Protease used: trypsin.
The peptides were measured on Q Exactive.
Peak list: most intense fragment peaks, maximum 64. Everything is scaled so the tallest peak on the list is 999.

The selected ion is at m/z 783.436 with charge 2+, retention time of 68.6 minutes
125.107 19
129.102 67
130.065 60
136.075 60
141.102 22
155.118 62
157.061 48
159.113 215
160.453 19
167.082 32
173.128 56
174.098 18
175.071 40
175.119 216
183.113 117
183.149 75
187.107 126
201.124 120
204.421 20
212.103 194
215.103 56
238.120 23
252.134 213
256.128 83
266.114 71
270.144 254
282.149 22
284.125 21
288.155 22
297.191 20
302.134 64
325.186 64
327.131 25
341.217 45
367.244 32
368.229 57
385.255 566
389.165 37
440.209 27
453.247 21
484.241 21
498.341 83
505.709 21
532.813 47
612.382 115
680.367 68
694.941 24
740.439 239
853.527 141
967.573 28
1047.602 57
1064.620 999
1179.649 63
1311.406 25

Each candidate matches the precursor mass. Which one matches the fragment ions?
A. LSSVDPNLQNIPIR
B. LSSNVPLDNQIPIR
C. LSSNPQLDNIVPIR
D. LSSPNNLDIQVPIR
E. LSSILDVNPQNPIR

Selected: A, LSSVDPNLQNIPIR. Per candidate, the matched b and y ions number 12 for A, 6 for B, 4 for C, 5 for D and 4 for E.

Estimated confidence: 99%
Annotated peaks:
| m/z | ion |
|---|---|
| 175.119 | y1 |
| 385.255 | y3 |
| 498.341 | y4 |
| 612.382 | y5 |
| 740.439 | y6 |
| 853.527 | y7 |
| 967.573 | y8 |
| 1064.620 | y9 |
| 532.813 | y9 2+ |
| 1179.649 | y10 |
| 201.124 | b2 |
| 288.155 | b3 |
| 367.244 | y3-H2O |
| 368.229 | y3-NH3 |
| 1047.602 | y9-NH3 |
| 183.113 | b2-H2O |
| 270.144 | b3-H2O |
| 484.241 | b5-H2O |
| 173.128 | a2 |
| 157.061 | internal SS-H2O |
| 159.113 | internal SV-CO |
| 175.071 | internal SS |
| 187.107 | internal SV |
| 212.103 | internal PN |
| 215.103 | internal VD |
| 284.125 | internal SVD-H2O |
| 302.134 | internal SVD |
| 325.186 | internal PNL |
| 327.131 | internal DPN |
| 389.165 | internal SSVD |
| 453.247 | internal PNLQ |